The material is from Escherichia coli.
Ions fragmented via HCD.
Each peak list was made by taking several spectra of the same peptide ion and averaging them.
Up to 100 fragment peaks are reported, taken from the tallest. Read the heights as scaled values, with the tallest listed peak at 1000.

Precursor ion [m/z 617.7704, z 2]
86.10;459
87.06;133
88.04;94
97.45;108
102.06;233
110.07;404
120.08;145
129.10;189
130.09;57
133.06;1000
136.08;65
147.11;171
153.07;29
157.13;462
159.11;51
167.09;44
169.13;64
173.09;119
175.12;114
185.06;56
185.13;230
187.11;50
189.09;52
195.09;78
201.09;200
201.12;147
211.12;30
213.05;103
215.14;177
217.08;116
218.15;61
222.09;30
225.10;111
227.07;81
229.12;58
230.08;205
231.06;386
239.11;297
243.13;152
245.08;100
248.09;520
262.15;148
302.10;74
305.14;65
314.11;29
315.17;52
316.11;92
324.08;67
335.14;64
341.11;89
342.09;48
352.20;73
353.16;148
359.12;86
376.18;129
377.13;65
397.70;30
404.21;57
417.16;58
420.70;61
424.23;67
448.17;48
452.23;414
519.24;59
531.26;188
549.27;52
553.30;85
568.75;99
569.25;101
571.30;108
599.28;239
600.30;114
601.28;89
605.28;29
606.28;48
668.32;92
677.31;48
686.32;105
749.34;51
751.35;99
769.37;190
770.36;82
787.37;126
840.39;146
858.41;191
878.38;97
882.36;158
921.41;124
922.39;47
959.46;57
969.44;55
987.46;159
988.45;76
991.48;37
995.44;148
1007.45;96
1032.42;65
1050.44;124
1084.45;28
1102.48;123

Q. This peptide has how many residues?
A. 11 residues long.

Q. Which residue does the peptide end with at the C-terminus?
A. Residue: asparagine (N).

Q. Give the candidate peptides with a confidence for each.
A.
1) HSQVFSTAEDN 99%

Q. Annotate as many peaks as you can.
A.
133.06 → y1
248.09 → y2
377.13 → y3
448.17 → y4
225.10 → b2
353.16 → b3
452.23 → b4
686.32 → b6
787.37 → b7
858.41 → b8
987.46 → b9
1102.48 → b10
230.08 → y2-H2O
231.06 → y2-NH3
359.12 → y3-H2O
335.14 → b3-H2O
668.32 → b6-H2O
769.37 → b7-H2O
840.39 → b8-H2O
420.70 → b8-H2O^2
969.44 → b9-H2O
424.23 → a4
959.46 → a9
173.09 → internal-TA
189.09 → internal-ST
201.09 → internal-AE
217.08 → internal-ED-CO
227.07 → internal-ED-H2O
245.08 → internal-ED
315.17 → internal-SQV
316.11 → internal-AED
417.16 → internal-TAED
87.06 → Imm-N
88.04 → Imm-D
102.06 → Imm-E
110.07 → Imm-H
120.08 → Imm-F
770.36 → b7-H2O iso1

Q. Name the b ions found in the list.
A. b2, b3, b4, b6, b7, b8, b9 and b10.

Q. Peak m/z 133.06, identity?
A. Peak at m/z 133.06, assigned y1: the last residue (N), charge 1+.